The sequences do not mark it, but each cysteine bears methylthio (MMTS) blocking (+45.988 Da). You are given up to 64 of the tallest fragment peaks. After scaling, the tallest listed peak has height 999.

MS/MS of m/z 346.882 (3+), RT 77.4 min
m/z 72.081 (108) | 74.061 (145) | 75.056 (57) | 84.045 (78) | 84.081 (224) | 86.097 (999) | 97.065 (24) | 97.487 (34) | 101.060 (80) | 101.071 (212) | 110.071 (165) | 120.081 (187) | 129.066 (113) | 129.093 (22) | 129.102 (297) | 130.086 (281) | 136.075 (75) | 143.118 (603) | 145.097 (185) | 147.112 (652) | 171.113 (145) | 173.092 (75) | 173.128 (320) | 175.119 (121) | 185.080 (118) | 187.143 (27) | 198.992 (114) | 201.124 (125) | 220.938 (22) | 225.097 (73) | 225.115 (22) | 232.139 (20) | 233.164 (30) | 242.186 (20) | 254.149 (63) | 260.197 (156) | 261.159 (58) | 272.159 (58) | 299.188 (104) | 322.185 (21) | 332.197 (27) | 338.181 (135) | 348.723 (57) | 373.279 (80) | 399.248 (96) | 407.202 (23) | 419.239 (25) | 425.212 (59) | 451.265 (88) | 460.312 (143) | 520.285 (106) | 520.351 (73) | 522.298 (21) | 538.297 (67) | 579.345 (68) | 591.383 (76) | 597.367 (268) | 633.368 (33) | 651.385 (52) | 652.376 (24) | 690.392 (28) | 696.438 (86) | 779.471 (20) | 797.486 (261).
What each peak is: {"y1": 147.11, "y1^2": 74.06, "y2": 260.20, "y3": 373.28, "y3^2": 187.14, "y4": 460.31, "y5": 597.37, "y5^2": 299.19, "y6": 696.44, "y6^2": 348.72, "y7": 797.49, "y7^2": 399.25, "b2": 129.07, "y1-18": 129.10, "y1-17": 130.09, "y2-18": 242.19, "y7-18": 779.47, "a2": 101.07, "int(GI-28)": 143.12, "int(GI)": 171.11, "int(TV-28)": 173.13, "int(TV)": 201.12, "int(HS)": 225.10, "int(GIT-18)": 254.15, "int(GIT)": 272.16, "int(TVH)": 338.18, "int(TVHS)": 425.21, "int(ITVH)": 451.27, "V immonium": 72.08, "K-17 immonium": 84.08, "L/I immonium": 86.10, "H immonium": 110.07}
Candidate: AGITVHSLIK 99%
Modified residues: none
Elemental formula: C47H83N13O13
Theoretical neutral mass: 1037.6233 Da
Cleavages seen: 8 of 9
Organism: Saccharomyces cerevisiae
Precursor neutral mass: 1037.624 Da
Stretches of unproven order: A1-G2

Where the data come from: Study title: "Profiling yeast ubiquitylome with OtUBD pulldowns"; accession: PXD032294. The sample originates from Saccharomyces cerevisiae. Experimental condition: material: whole cell lysate, affinity pulldown eluate; medium: YPD; time: mid-exponential phase. Enzymatic digestion was performed using trypsin. MS used: Q Exactive.